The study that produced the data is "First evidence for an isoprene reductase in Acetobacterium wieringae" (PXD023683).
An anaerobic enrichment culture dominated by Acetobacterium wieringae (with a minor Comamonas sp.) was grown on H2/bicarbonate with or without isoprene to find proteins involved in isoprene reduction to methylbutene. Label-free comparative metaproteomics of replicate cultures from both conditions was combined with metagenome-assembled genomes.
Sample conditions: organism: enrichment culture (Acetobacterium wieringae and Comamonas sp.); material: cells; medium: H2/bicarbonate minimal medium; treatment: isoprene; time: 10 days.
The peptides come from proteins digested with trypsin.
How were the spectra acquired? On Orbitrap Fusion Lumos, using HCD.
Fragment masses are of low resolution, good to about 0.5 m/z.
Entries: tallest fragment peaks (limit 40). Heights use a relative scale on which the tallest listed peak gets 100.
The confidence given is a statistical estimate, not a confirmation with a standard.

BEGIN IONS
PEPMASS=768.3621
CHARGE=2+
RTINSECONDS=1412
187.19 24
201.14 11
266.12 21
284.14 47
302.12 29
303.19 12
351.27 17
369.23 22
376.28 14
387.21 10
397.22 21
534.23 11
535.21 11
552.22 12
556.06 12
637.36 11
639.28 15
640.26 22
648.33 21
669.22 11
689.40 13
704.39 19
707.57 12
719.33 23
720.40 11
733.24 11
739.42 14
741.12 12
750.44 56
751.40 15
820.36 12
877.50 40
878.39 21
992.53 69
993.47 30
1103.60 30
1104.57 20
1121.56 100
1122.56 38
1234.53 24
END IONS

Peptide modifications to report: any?
No modifications to list.

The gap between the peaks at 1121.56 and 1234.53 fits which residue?
A gap of 112.97 fits leucine or isoleucine (L/I), residue mass 113.08.

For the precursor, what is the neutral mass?
The calculation (m/z − 1.00728) × 2 returns 1534.710 Da.

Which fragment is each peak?
* 1121.56 = y11
* 992.53 = y10
* 284.14 = b3-H2O
* 877.50 = y9
* 1122.56 = y11 isotope
* 993.47 = y10 isotope
* 1103.60 = b11
* 302.12 = b3
* 1234.53 = y12
* 719.33 = y7
* 397.22 = b4-H2O
* 648.33 = y6
* 878.39 = y9 isotope
* 1104.57 = b11 isotope
* 351.27 = y7-H2O^2+
* 820.36 = y8
* 201.14 = b2
* 534.23 = y5
* 720.40 = y7 isotope
* 387.21 = a4

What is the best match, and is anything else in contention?
EATIEDGTANTNTAK (confidence 0.99)

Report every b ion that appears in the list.
b2, b3 and b11.